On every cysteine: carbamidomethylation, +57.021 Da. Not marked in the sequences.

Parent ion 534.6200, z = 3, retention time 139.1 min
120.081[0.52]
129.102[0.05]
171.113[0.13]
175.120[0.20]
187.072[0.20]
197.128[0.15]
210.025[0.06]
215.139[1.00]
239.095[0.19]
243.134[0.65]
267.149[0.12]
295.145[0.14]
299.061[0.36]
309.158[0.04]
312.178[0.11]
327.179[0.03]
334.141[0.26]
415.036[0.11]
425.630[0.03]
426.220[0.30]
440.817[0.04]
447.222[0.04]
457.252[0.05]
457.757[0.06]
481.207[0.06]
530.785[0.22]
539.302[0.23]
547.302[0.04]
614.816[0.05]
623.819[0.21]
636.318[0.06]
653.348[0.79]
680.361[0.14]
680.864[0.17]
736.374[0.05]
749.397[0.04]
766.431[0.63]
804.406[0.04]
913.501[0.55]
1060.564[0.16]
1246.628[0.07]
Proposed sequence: LEIGEFFINLNHR
Confidence in the match: almost certain
PTMs: none
Bonds covered: 10 of 12
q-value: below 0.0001
From protein: Histidine--tRNA ligase (hars-1, P34183)
Residues whose order the peaks leave open: L1-E2, G4-E5
Ion assignments: y1+ 175.120; y2+ 312.178; y3+ 426.220; y4+ 539.302; y5+ 653.348; y5++ 327.179; y6+ 766.431; y7+ 913.501; y7++ 457.252; y8+ 1060.564; y8++ 530.785; y10+ 1246.628; y10++ 623.819; y11++ 680.361; b2+ 243.134; y5-NH3+ 636.318; y6-NH3+ 749.397; y10-H2O++ 614.816; y12-NH3++ 736.374; a2+ 215.139; int. IG 171.113; int. GE 187.072; int. FF-CO 267.149; int. FF 295.145; int. GEF 334.141; int. IGEF 447.222; int. GEFF 481.207; imm F 120.081; y7++ M+1 457.757; y11++ M+1 680.864

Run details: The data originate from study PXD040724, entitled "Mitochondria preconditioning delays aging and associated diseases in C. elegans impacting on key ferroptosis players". Species sampled: Caenorhabditis elegans. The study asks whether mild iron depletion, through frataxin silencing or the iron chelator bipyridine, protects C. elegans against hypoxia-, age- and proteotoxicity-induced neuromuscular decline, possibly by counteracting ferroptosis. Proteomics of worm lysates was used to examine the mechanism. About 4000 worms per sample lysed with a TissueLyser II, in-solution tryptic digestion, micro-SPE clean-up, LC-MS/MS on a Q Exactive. Conditions of this sample: material: whole worms; extract: tryptic digest of worm lysate. Enzyme used for proteolysis: trypsin. Mass spectrometer used: Q Exactive.